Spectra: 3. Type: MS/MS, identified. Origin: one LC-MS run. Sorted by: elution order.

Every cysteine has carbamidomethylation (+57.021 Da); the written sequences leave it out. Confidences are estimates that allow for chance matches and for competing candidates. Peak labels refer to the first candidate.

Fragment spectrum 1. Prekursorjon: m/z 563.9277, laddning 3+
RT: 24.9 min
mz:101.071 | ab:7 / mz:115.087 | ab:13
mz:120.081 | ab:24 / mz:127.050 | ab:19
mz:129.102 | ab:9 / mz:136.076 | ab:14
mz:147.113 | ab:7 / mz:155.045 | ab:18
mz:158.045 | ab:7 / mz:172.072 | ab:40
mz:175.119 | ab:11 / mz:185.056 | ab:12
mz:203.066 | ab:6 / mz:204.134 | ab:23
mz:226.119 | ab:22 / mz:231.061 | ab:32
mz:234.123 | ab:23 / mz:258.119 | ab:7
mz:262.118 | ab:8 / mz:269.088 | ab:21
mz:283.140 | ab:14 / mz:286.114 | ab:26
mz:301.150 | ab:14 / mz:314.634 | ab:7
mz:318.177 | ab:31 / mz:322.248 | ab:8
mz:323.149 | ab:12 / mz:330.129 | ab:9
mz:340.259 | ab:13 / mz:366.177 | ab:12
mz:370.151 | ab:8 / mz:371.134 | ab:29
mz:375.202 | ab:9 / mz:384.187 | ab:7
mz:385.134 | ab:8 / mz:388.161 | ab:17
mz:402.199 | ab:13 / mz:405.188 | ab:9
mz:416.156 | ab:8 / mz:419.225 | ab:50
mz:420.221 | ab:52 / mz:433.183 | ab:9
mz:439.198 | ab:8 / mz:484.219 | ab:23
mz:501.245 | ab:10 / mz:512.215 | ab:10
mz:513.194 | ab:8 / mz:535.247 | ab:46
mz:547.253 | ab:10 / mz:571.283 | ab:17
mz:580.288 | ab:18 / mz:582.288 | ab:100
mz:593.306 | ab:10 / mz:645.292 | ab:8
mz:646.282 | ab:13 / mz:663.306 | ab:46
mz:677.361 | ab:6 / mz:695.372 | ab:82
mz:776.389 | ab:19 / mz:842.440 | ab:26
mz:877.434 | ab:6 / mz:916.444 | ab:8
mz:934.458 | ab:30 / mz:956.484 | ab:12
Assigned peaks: 175.12 y1+ +R, 420.22 y4+ +GTS, 535.25 y5+ +D, 663.31 y6+ +Q, 776.39 y7+ +L, 877.43 y8+ +T, 934.46 y9+ +G, 580.29 y11++ +PQ, 231.06 b2+ +N(+0.98)D, 330.13 b3+ +V, 645.29 y6-H2O+, 646.28 y6-NH3+, 323.15 y6-H2O++, 916.44 y9-H2O+, 571.28 y11-H2O++, 513.19 b5-H2O+, 203.07 a2+, 283.14 int PQG, 301.15 int VSN, 384.19 int PQGT, 101.07 imm Q
Rank 1: N(+0.98)DVSNPQGTLQDGTSR - very high, 99%
Modifications: deamidation on N1
Bonds covered: 10 of 15
Taxon: Homo sapiens
Measured neutral mass: 1688.761 Da

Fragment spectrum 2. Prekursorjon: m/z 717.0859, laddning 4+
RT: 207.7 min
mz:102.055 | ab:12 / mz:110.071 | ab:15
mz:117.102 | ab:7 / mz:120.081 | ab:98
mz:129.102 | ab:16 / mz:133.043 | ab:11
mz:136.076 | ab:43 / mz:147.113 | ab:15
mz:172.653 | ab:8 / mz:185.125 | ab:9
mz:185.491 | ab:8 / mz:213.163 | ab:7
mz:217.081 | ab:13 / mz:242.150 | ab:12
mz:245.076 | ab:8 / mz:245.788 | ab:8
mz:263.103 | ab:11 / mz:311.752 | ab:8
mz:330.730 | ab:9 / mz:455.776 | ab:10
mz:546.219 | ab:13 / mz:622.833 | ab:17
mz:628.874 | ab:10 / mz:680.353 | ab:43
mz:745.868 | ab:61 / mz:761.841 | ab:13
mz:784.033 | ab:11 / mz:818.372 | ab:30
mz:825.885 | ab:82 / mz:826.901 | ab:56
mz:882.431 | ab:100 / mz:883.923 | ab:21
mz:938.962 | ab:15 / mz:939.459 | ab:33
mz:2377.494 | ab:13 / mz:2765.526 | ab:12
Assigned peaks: 147.11 y1+ +K, 622.83 y10++, 680.35 y11++ +D, 745.87 y12++ +M, 825.89 y13++ +C, 882.43 y14++ +L, 938.96 y15++ +I, 245.08 b2+ +ED, 129.10 y1-H2O+, 546.22 b5-H2O+, 102.06 a1+, 217.08 a2+, 263.10 int DF, 120.08 imm F, 133.04 imm C(cam), 136.08 imm Y, 939.46 y15++ 13C
Rank 1: EDFATFDYILCMDESNLRDLNRK - high, 90%
Modifications: only the fixed ones
Bonds covered: 8 of 22
Taxon: Homo sapiens
Measured neutral mass: 2864.314 Da

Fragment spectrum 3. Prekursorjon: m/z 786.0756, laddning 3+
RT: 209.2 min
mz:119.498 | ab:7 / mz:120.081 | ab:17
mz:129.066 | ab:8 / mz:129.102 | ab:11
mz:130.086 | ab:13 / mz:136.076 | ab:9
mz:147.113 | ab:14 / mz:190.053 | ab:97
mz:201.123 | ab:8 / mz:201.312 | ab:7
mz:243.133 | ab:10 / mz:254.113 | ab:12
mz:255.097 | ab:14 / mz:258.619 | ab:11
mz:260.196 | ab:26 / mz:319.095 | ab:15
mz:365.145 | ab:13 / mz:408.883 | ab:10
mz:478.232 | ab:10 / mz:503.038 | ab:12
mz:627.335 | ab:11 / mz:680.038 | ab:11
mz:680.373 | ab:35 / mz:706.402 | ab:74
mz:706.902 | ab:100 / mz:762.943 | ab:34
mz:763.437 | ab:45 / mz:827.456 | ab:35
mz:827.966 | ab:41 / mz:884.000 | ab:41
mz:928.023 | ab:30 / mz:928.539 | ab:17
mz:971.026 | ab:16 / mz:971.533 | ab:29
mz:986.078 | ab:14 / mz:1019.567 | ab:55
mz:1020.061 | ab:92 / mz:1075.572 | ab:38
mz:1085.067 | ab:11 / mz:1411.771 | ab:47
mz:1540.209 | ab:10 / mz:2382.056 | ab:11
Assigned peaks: 147.11 y1+ +K, 260.20 y2+ +L, 1411.77 y13+, 706.40 y13++, 762.94 y14++ +L, 827.46 y15++ +E, 884.00 y16++ +L, 971.03 y18++ +SS, 1019.57 y19++ +P, 190.05 b1+ +(+42.01)-M(+15.99), 319.10 b2+ +E, 129.10 y1-H2O+, 130.09 y1-NH3+, 1075.57 y20-NH3++, 255.10 b2-CH4SO+, 201.12 int SL, 243.13 int LE, 627.34 int PSSLEL, 706.90 y13++ 13C, 971.53 y18++ 13C, 1020.06 y19++ 13C
Rank 1: (+42.01)-M(+15.99)EPSSLELPADTVQRIAAELK - high, 90%
Modifications: acetylation on the N-terminus and oxidation on M1
Bonds covered: 9 of 20
Taxon: Homo sapiens
Measured neutral mass: 2355.205 Da

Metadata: Species of origin: Homo sapiens. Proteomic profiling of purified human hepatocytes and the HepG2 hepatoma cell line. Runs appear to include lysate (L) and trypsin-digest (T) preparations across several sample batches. Peptides were produced with trypsin as the protease. Dissociation method: HCD.